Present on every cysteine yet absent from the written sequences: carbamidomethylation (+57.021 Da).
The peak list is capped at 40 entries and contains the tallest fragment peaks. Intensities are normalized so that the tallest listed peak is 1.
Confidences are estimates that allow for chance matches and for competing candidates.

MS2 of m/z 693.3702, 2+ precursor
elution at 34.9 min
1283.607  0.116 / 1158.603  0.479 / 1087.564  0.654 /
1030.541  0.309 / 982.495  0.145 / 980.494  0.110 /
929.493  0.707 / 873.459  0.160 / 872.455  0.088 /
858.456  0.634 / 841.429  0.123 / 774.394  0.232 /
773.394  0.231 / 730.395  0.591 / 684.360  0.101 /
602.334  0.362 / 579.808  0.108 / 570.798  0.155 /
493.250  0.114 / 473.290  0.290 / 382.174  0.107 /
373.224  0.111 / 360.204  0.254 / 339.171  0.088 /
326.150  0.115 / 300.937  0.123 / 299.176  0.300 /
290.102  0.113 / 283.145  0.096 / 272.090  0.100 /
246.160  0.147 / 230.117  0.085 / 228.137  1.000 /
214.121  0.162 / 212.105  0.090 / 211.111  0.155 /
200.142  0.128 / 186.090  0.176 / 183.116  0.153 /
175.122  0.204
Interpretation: LNAGTAQQELNAR
P(correct): 0.99
Close rivals: none in contention
Molecular formula: C56H96N20O21
Monoisotopic mass: 1384.7059 Da
Precursor error: +14.4 ppm
Intensity explained: 76%
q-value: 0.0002
Peak identities: 175.12 [y1], 246.16 [y2], 360.20 [y3], 473.29 [y4], 602.33 [y5], 730.40 [y6], 858.46 [y7], 929.49 [y8], 1030.54 [y9], 1087.56 [y10], 1158.60 [y11], 579.81 [y11++], 228.14 [b2], 299.18 [b3], 841.43 [y7-NH3], 570.80 [y11-H2O++], 211.11 [b2-NH3], 339.17 [b4-NH3], 200.14 [a2], 684.36 [prec-H2O++], 186.09 [NA internal], 212.11 [AGT-H2O internal], 230.12 [AGT internal]

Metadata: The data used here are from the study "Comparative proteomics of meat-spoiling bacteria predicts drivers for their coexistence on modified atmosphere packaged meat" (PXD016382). Experimental condition: material: bacterial cells; medium: meat simulation medium; time: exponential growth phase. Digestion: trypsin. The mass spectrometer used was Q Exactive HF-X, with HCD as the fragmentation method.